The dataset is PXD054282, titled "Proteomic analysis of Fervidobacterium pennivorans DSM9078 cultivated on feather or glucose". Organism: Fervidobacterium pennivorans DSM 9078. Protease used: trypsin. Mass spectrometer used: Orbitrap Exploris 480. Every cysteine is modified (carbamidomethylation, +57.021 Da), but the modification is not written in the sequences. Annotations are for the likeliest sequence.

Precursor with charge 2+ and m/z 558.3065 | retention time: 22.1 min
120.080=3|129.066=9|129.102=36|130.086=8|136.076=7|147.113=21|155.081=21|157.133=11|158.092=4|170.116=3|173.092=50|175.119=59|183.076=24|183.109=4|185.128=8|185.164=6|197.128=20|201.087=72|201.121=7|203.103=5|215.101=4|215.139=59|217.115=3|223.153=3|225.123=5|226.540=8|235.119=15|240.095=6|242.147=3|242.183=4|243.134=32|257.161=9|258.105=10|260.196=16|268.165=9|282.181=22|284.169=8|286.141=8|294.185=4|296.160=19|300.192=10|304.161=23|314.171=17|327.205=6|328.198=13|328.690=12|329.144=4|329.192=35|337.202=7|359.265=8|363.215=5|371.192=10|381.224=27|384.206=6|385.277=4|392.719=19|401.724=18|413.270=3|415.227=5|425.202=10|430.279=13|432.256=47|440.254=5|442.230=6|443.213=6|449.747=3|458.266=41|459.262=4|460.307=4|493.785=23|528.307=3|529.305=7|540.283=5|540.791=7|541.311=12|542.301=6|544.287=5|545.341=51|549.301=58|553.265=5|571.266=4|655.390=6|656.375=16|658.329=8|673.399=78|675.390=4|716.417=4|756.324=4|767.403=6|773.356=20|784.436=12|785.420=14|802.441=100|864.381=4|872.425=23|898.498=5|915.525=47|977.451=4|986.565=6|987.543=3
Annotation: 175.119: y1 +R; 304.161: y2 +E; 432.256: y3 +K; 545.341: y4 +I; 673.399: y5 +Q; 337.202: y5(2+); 802.441: y6 +E; 401.724: y6(2+); 915.525: y7 +L; 458.266: y7(2+); 986.565: y8 +A; 493.785: y8(2+); 201.087: b2 +EA; 314.171: b3 +L; 443.213: b4 +E; 571.266: b5 +Q; 158.092: y1-NH3; 415.227: y3-NH3; 655.390: y5-H2O; 656.375: y5-NH3; 328.198: y5-H2O(2+); 328.690: y5-NH3(2+); 784.436: y6-H2O; 785.420: y6-NH3; 392.719: y6-H2O(2+); 898.498: y7-NH3; 183.076: b2-H2O; 296.160: b3-H2O; 425.202: b4-H2O; 553.265: b5-H2O; 173.092: a2; 549.301: precursor-H2O(2+); 157.133: internal AL-CO; 185.128: internal AL; 371.192: internal LEQ; 442.230: internal ALEQ
Putative IDs:
* EALEQIKER - firm, 99%
Mods: none
Formula: C47H82N14O17
Error: +0.2 ppm
Intensity explained: 58%
Cleavages seen: 8 of 8
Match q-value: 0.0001
Protein: AAA-ATPase-like domain-containing protein (Ferpe_1723, H9UE36)
Order not fixed by the main ion series: none
Another precursor seems to contribute: EIVDNYPHK (2+), giving 147.113: y1; 243.134: b2; 284.169: y2; 381.224: y3; 544.287: y4; 658.329: y5; 773.356: y6; 872.425: y7